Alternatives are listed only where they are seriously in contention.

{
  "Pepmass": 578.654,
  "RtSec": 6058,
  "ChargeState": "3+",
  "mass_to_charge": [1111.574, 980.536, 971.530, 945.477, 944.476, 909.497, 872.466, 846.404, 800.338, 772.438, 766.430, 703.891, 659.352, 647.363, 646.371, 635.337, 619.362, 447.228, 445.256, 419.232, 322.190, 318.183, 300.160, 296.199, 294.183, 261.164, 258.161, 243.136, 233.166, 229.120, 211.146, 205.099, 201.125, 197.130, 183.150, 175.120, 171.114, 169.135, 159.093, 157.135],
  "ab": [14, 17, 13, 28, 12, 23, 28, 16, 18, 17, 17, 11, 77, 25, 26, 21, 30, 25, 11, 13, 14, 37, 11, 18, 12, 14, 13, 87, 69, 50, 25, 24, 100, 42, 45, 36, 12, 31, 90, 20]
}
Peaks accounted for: a2 at 201.125; y7 at 659.352; b2 at 229.120; y1 at 175.120; y9 at 909.497; internal PVVMAH at 635.337; internal VPV at 296.199; y8 at 772.438; y10 at 980.536; y11 at 1111.574; internal AHL at 322.190; y14++ at 703.891
Best candidate: DIVPVVMAHLPAGTSAR
Confidence: 99%
Molecular formula: C76H128N22O22S | Calculated monoisotopic mass: 1732.9294 Da | Bond coverage: 8 of 16 | From protein: Egg-specific protein (693022, Q17219) | Position in protein: 433-449 | Taxon: Bombyx mori

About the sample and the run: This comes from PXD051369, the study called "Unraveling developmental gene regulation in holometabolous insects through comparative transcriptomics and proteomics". Sample: Bombyx mori. Sample details: material: whole animal; time: egg, freshly laid (white); stage: egg. The sample was digested using trypsin. Fragmentation: HCD; instrument: Orbitrap Exploris 480.